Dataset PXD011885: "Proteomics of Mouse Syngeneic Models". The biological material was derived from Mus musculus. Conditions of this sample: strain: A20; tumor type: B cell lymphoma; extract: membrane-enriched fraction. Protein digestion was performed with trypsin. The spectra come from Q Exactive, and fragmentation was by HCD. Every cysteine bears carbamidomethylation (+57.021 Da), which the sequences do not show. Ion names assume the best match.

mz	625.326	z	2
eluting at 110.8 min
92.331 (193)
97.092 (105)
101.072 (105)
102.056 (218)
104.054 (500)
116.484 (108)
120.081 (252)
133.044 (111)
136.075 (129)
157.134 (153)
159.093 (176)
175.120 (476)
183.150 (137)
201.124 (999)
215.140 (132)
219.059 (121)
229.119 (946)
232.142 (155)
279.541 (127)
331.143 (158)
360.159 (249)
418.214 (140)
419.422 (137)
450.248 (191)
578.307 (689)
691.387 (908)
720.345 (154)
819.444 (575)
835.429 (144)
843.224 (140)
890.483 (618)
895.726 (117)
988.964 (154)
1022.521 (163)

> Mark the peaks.
101.072	immonium Q
104.054	immonium M
120.081	immonium F
175.120	y1
201.124	a2
229.119	b2
232.142	y2
331.143	int(MAQ)
360.159	b3
450.248	y4
578.307	y5
691.387	y6
819.444	y7
890.483	y8

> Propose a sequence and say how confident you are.
DLMAQIQAFGR - almost certain

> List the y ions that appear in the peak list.
y1, y2, y4, y5, y6, y7 and y8.

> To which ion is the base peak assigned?
That peak, m/z 201.124, is a2: the first 2 residues (DL), charge 1+, minus CO.